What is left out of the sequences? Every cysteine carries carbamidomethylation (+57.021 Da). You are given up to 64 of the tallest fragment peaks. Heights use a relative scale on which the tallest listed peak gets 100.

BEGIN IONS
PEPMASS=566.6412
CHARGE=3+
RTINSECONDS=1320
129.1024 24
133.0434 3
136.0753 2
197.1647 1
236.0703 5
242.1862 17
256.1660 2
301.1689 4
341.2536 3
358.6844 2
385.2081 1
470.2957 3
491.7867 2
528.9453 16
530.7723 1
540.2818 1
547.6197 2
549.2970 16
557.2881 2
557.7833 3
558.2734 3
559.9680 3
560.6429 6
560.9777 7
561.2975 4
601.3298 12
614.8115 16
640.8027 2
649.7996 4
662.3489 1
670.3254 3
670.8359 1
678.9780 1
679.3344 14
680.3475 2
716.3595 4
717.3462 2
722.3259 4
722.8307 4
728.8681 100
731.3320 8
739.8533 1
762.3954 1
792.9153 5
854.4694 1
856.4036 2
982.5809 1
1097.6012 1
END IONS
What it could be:
1. IKVEPASEKDPESLR (confidence 99%)
Modified residues: none; Molecular formula: C73H124N20O26; Calculated monoisotopic mass: 1696.8996 Da; Precursor mass error: +1.3 ppm; Explained intensity: 75%; Bonds covered: 10 of 14; Neutral mass: 1696.902 Da
Annotation:
- b2, 242.1862
- y5^2, 301.1689
- b3, 341.2536
- y6^2, 358.6844
- b4, 470.2957
- b9^2, 491.7867
- y14^3, 528.9453
- y9^2, 530.7723
- b10-H2O^2, 540.2818
- b10^2, 549.2970
- y10-H2O^2, 557.2881
- y10-NH3^2, 557.7833
- parent-H2O^3, 560.6429
- parent-H2O^3 iso1, 560.9777
- y5, 601.3298
- y11^2, 614.8115
- b12^2, 662.3489
- y12-H2O^2, 670.3254
- y12^2, 679.3344
- y6, 716.3595
- y13^2, 728.8681
- b14^2, 762.3954
- y14^2, 792.9153
- b8, 854.4694
- b10, 1097.6012

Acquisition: The sample: run type: standard. Fragmented by HCD. No biological sample was used; the peptides were synthesised.